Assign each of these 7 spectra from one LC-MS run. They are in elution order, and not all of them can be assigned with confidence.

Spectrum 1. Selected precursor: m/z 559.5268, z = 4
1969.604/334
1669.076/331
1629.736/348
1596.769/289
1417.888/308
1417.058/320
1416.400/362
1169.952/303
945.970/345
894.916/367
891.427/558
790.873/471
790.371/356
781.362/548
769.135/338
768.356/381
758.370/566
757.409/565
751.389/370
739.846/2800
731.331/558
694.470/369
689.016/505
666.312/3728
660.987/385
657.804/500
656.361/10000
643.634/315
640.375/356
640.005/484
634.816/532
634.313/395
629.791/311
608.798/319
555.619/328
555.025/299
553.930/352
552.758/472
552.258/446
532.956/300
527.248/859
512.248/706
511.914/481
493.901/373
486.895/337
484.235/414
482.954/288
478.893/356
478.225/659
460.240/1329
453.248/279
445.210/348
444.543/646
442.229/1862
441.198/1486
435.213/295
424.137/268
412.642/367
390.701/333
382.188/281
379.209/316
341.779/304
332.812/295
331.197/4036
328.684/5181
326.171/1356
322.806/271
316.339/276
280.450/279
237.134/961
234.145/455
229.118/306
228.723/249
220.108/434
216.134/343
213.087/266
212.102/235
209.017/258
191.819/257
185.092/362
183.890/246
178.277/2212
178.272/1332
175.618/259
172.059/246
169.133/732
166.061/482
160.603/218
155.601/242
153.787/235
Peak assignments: {"y2+ +SK": 234.145, "y3+ +P": 331.197, "y4+ +E": 460.240, "y6+ +PV": 656.361, "y6++": 328.684, "y7+ +T": 757.409, "y7++": 379.209, "b2+ +VH": 237.134, "b6++": 382.188, "b7+ +Q": 891.427, "b9++ +PD": 552.258, "b10++ +L": 608.798, "b11++ +D": 666.312, "b11+++": 444.543, "b12++ +F": 739.846, "b13++ +T": 790.371, "b13+++": 527.248, "y2-H2O+": 216.134, "y4-H2O+": 442.229, "b11-NH3++": 657.804, "b12-NH3++": 731.331, "b13-H2O++": 781.362, "precursor-H2O++++": 555.025, "int. PS": 185.092, "int. PD": 213.087, "int. DL": 229.118, "int. PDL": 326.171, "int. PDLD": 441.198, "b9++ 13C": 552.758, "b13++ 13C": 790.873}
Possible identities:
1) VHM[+15.9949]HNKQPDLDFTPVEPSK: 90%
2) VHMH[+15.9949]NKQPDLDFTPVEPSK: 10%
Theoretical neutral mass: 2234.0790 Da; Precursor error: -0.4 ppm; From protein: DNA replication licensing factor MCM7 (MCM7, P38132); Location: 619-637; Neutral mass: 2234.078 Da; Termini: one end was not made by the enzyme

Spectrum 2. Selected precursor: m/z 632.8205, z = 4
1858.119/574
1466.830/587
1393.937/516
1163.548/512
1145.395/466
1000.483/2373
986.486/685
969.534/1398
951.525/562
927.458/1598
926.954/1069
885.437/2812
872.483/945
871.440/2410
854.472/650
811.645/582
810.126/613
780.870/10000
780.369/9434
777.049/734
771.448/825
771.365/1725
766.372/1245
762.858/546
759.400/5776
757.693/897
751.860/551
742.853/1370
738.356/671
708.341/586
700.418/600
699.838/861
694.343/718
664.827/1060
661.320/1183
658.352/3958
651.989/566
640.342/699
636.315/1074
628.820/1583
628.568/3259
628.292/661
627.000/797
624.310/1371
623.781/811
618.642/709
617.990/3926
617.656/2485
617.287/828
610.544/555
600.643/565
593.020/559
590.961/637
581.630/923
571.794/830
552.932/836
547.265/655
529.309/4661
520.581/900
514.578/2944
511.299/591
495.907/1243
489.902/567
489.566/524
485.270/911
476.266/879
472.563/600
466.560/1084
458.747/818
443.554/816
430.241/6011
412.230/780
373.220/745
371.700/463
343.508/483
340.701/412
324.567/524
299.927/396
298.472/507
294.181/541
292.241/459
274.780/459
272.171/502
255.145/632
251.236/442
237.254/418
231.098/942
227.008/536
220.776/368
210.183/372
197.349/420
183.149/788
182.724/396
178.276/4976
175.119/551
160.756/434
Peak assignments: {"y1+ +R": 175.119, "y2+ +P": 272.171, "y3+ +T": 373.220, "y4+ +G": 430.241, "y5+ +V": 529.309, "y6+ +E": 658.352, "y7+ +T": 759.400, "y8+ +L": 872.483, "y9+ +P": 969.534, "y9++": 485.270, "b7++": 458.747, "b9++ +PE": 571.794, "b10++ +E": 636.315, "b11++ +G": 664.827, "b11+++": 443.554, "b12++ +S": 708.341, "b12+++": 472.563, "b13++ +S": 751.860, "b14++ +G": 780.369, "b14+++": 520.581, "b15+++ +P": 552.932, "b16++ +L": 885.437, "b17+++ +T": 624.310, "b18++ +E": 1000.483, "y2-NH3+": 255.145, "y4-H2O+": 412.230, "y5-H2O+": 511.299, "y6-H2O+": 640.342, "y8-H2O+": 854.472, "y9-H2O+": 951.525, "y9-H2O++": 476.266, "b13-H2O++": 742.853, "b14-H2O++": 771.365, "b17-H2O++": 926.954, "precursor-NH3++++": 628.568, "int. TE": 231.098, "precursor-NH3++++ 13C": 628.820, "b14++ 13C": 780.870, "b17-H2O++ 13C": 927.458}
Possible identities:
1) RREH[+15.9949]LHAPEEGSSGPLTEVGTPR: 35%
2) RREHLH[+15.9949]APEEGSSGPLTEVGTPR: 35%
Neutral mass: 2527.253 Da

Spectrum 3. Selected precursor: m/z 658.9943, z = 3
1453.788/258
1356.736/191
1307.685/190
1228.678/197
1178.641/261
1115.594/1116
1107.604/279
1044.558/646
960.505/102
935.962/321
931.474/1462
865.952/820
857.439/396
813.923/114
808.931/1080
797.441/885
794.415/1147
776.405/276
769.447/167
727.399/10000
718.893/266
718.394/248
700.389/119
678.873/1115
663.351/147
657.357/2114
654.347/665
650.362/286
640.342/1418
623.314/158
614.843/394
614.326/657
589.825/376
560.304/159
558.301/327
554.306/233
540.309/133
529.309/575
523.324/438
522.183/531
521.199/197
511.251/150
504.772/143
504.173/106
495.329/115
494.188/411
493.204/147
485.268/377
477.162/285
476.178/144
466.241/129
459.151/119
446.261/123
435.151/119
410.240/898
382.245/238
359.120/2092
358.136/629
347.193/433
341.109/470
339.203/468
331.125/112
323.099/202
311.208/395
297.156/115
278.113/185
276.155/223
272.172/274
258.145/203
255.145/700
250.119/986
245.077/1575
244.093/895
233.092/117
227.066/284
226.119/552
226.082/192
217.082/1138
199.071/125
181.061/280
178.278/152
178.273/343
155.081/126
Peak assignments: {"y2+ +EK": 276.155, "y3+ +A": 347.193, "y4+ +V": 446.261, "y5+ +N": 560.304, "y6+ +P": 657.357, "y7+ +H": 794.415, "y8+ +H": 931.474, "y8++": 466.241, "y9+ +I": 1044.558, "y10+ +A": 1115.594, "y10++": 558.301, "y11+ +I": 1228.678, "y11++": 614.843, "y12++ +A": 650.362, "y13+ +G": 1356.736, "y13++": 678.873, "y14+ +P": 1453.788, "y14++": 727.399, "y15++ +Y": 808.931, "y16++ +N": 865.952, "b2+ +DQ[+0.9840]": 245.077, "b3+ +N": 359.120, "b4+ +Y": 522.183, "y2-H2O+": 258.145, "y7-H2O+": 776.405, "y14-H2O++": 718.394, "y16-NH3++": 857.439, "b2-H2O+": 227.066, "b3-H2O+": 341.109, "b4-H2O+": 504.173, "a2+": 217.082, "a3+": 331.125, "a4+": 494.188, "int. PG": 155.081, "int. PGA": 226.119, "int. Q[+0.9840]N": 244.093, "int. NY-CO": 250.119, "int. NY": 278.113, "int. PGAI": 339.203, "int. PGAIA": 410.240, "int. PNVAE": 511.251, "int. PGAIAI": 523.324, "y14-H2O++ 13C": 718.893}
Possible identities:
1) DQ[+0.9840]NYPGAIAIHHPNVAEK: 75%
2) DQN[+0.9840]YPGAIAIHHPNVAEK: 20%
From protein: Protease 1 (P15636); Location: 343-360; Neutral mass: 1973.961 Da

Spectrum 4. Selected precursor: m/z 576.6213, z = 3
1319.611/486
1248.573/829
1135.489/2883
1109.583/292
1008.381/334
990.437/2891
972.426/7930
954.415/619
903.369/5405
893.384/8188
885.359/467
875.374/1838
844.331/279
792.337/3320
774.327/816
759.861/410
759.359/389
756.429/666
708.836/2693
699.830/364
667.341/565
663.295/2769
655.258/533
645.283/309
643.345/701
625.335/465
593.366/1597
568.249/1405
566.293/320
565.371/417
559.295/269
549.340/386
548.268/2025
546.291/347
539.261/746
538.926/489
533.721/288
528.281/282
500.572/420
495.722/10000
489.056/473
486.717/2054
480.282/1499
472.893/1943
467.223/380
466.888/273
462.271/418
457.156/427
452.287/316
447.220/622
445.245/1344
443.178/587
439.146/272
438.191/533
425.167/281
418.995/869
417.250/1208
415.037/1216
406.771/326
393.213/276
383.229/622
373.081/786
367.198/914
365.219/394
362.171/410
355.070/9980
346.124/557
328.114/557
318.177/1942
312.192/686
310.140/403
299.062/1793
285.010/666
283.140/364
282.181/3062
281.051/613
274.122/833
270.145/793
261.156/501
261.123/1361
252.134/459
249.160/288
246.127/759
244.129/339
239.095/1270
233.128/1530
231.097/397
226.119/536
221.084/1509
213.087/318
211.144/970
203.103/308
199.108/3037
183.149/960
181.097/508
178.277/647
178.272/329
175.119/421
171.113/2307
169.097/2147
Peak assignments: none made
Possible identities: none found
Neutral mass: 1726.842 Da

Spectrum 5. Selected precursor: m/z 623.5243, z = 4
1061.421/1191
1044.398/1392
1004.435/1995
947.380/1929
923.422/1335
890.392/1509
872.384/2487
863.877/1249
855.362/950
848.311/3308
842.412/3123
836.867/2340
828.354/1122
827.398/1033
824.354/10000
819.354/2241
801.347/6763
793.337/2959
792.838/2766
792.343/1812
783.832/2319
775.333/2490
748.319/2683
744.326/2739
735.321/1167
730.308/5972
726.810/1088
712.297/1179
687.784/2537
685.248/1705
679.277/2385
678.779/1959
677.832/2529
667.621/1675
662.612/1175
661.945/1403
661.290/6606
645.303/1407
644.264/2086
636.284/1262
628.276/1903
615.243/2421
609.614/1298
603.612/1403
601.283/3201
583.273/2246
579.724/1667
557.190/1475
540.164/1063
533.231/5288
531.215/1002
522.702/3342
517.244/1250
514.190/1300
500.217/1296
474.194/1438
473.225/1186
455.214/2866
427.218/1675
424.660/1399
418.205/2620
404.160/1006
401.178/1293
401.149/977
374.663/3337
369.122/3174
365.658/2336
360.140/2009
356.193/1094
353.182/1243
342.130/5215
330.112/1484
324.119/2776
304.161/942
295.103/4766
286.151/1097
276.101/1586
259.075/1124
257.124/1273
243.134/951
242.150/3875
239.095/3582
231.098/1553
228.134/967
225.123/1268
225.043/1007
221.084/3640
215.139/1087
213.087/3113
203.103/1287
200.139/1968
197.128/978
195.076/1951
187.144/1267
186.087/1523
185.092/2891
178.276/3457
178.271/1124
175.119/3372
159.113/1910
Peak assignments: {"y1+ +R": 175.119, "y2+ +E": 304.161, "y3+ +N": 418.205, "y4+ +D[+23.9581]": 557.190, "y5+ +Q": 685.248, "y6+ +Y": 848.311, "y6++": 424.660, "y7+ +V": 947.380, "y7++": 474.194, "y8+ +N": 1061.421, "y8++": 531.215, "y11++ +QAN": 687.784, "y12++ +L": 744.326, "y13++ +N": 801.347, "y14++ +A": 836.867, "y15++ +A": 872.384, "b2+ +ET": 231.098, "b3+ +E": 360.140, "b4+ +L": 473.225, "b5+ +Q": 601.283, "b6+ +M[+15.9949]": 748.319, "b7+ +A": 819.354, "b8+ +A": 890.392, "b9+ +N": 1004.435, "y2-H2O+": 286.151, "y3-NH3+": 401.178, "y4-NH3+": 540.164, "y8-NH3+": 1044.398, "y8-NH3++": 522.702, "y9-NH3++": 579.724, "y10-NH3++": 615.243, "y11-H2O++": 678.779, "y11-NH3++": 679.277, "y12-H2O++": 735.321, "y13-H2O++": 792.343, "y13-NH3++": 792.838, "y14-NH3++": 828.354, "y15-NH3++": 863.877, "b2-H2O+": 213.087, "b3-H2O+": 342.130, "b4-H2O+": 455.214, "b5-H2O+": 583.273, "b6-H2O+": 730.308, "a2+": 203.103, "int. AN": 186.087, "int. NL-CO": 200.139, "int. EL-CO": 215.139, "int. EL-H2O": 225.123, "int. NL": 228.134, "int. LQ": 242.150, "int. EL": 243.134, "int. AAN": 257.124, "int. QM[+15.9949]": 276.101, "int. NLQ": 356.193, "int. M[+15.9949]AAN": 404.160, "y13-NH3++ 13C": 793.337}
Possible identities:
1) ETELQM[+15.9949]AANLQANNVYQDNER and an aluminium ion in place of three protons (+23.958 Da), position not fixed by the fragments: 90%
From protein: DNA replication licensing factor MCM6 (MCM6, P53091); Location: 479-499; Neutral mass: 2490.068 Da

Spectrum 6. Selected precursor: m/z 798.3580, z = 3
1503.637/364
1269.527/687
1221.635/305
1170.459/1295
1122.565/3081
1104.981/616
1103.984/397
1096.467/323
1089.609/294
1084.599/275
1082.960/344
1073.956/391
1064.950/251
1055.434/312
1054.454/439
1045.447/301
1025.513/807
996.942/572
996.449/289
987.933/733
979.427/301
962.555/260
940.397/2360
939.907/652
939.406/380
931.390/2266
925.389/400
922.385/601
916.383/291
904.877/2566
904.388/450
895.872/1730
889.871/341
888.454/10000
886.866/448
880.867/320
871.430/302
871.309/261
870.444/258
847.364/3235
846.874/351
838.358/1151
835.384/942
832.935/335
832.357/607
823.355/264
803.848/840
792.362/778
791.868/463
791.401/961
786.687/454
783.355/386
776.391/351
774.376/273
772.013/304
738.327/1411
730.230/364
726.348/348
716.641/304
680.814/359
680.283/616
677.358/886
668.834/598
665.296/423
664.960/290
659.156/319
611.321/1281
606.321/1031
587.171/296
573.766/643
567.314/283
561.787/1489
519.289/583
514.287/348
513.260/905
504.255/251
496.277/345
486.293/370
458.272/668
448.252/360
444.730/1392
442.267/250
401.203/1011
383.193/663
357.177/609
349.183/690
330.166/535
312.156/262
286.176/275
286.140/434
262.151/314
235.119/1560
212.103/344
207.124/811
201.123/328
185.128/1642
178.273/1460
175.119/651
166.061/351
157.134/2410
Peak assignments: {"y1+ +R": 175.119, "y2+ +S": 262.151, "y3+ +S": 349.183, "y4+ +V": 448.252, "y5+ +A": 519.289, "y6+ +S": 606.321, "y7+ +A": 677.358, "y8+ +N": 791.401, "y9+ +P": 888.454, "y9++": 444.730, "y10+ +H": 1025.513, "y10++": 513.260, "y11+ +P": 1122.565, "y11++": 561.787, "y12+ +V": 1221.635, "y12++": 611.321, "y13++ +D": 668.834, "y14++ +D": 726.348, "y15++ +M": 791.868, "y16++ +S": 835.384, "y17++ +D[+23.9581]": 904.877, "y18++ +A": 940.397, "y19++ +L": 996.942, "y20++ +D": 1054.454, "y21++ +T": 1104.981, "b2+ +AL": 185.128, "b3+ +T": 286.176, "b4+ +D": 401.203, "b5+ +L": 514.287, "y8-NH3+": 774.376, "y9-H2O+": 870.444, "y9-NH3+": 871.430, "y10-H2O++": 504.255, "y15-NH3++": 783.355, "y17-H2O++": 895.872, "y18-H2O++": 931.390, "y19-H2O++": 987.933, "y20-H2O++": 1045.447, "y21-NH3++": 1096.467, "b4-H2O+": 383.193, "b5-H2O+": 496.277, "b6-H2O+": 567.314, "a2+": 157.134, "a5+": 486.293, "precursor-H2O+++": 792.362, "int. PH-CO": 207.124, "int. PN": 212.103, "int. PH": 235.119, "int. DVP": 312.156, "int. LTD": 330.166}
Possible identities:
1) ALTDLADSMDDVPHPNASAVSSR, carrying an aluminium ion in place of three protons (+23.958 Da) at an undetermined site: 90%
From protein: DNA replication licensing factor MCM3 (MCM3, P24279); Location: 128-150; Neutral mass: 2392.052 Da

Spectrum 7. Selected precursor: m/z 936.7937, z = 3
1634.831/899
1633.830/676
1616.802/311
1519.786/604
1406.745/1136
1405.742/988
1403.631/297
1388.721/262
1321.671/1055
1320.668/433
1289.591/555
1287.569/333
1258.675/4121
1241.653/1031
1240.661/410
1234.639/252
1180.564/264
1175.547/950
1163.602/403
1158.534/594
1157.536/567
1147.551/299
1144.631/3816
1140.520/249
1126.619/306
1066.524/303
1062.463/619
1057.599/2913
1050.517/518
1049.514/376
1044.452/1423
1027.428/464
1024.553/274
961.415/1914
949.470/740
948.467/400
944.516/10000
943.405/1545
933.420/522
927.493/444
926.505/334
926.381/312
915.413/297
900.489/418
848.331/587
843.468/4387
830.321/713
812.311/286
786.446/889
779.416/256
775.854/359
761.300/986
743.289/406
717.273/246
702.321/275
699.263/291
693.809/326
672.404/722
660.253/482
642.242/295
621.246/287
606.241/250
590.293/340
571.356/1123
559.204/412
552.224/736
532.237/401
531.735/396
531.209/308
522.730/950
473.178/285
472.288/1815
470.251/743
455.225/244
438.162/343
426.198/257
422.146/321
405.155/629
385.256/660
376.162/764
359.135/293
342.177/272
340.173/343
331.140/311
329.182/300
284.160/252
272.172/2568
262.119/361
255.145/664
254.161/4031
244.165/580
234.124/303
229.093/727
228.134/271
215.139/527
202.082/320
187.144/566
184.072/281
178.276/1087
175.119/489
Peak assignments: {"y1+ +R": 175.119, "y2+ +P": 272.172, "y3+ +L": 385.256, "y4+ +S": 472.288, "y5+ +V": 571.356, "y6+ +T": 672.404, "y7+ +N": 786.446, "y8+ +G": 843.468, "y9+ +T": 944.516, "y10+ +I": 1057.599, "y11+ +S": 1144.631, "y12+ +N": 1258.675, "y13+ +F": 1405.742, "y14+ +N": 1519.786, "y15+ +N": 1633.830, "b3+ +NC[+47.9847]R": 422.146, "b4+ +H": 559.204, "b5+ +T": 660.253, "b6+ +T": 761.300, "b7+ +S": 848.331, "b8+ +I": 961.415, "b9+ +T": 1062.463, "b9++": 531.735, "b10+ +I": 1175.547, "b11+ +N": 1289.591, "b12+ +N": 1403.631, "b12++": 702.321, "b13++ +F": 775.854, "y2-H2O+": 254.161, "y2-NH3+": 255.145, "y4-NH3++": 228.134, "y9-H2O+": 926.505, "y9-NH3+": 927.493, "y11-H2O+": 1126.619, "y12-H2O+": 1240.661, "y12-NH3+": 1241.653, "y13-NH3+": 1388.721, "y15-NH3+": 1616.802, "b5-H2O+": 642.242, "b6-H2O+": 743.289, "b7-H2O+": 830.321, "b8-H2O+": 943.405, "b9-H2O+": 1044.452, "b9-H2O++": 522.730, "b10-H2O+": 1157.536, "b12-NH3++": 693.809, "a4+": 531.209, "a8+": 933.420, "a10+": 1147.551, "int. NS-H2O": 184.072, "int. IT-CO": 187.144, "int. NS": 202.082, "int. IT": 215.139, "int. NN": 229.093, "int. NF-CO": 234.124, "int. NF": 262.119, "int. TIN": 329.182, "int. INN": 342.177, "int. NNF": 376.162, "b9++ 13C": 532.237, "b10-H2O+ 13C": 1158.534, "y13+ 13C": 1406.745, "y15+ 13C": 1634.831}
Possible identities:
1) NC[+47.9847]RHTTSITINNFNSITGNTVSLPR: 85%
Theoretical neutral mass: 2807.3621 Da; Precursor error: -1.0 ppm; From protein: Minichromosome maintenance protein 5 (MCM5, P29496); Location: 185-209; Neutral mass: 2807.359 Da

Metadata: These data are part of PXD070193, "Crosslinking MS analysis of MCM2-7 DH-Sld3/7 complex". Species of origin: Saccharomyces cerevisiae. BS3-crosslinked complex, glycerol gradient purified, acetone precipitated, reduced, alkylated, LysC/trypsin digested, C18 StageTip desalted, Superdex 30 SEC fractionated; nanoLC-MS/MS on Orbitrap Fusion Lumos. Recorded for this sample: run type: fraction series; material: purified MCM2-7 double hexamer-Sld3/Sld7 protein complex; treatment: BS3 crosslinking; dose: 5 mM BS3; extract: tryptic peptides, size exclusion enriched crosslinked peptides; fraction: SEC fraction 9. Enzyme used for proteolysis: trypsin. The mass spectrometer used for acquisition was Orbitrap Fusion Lumos.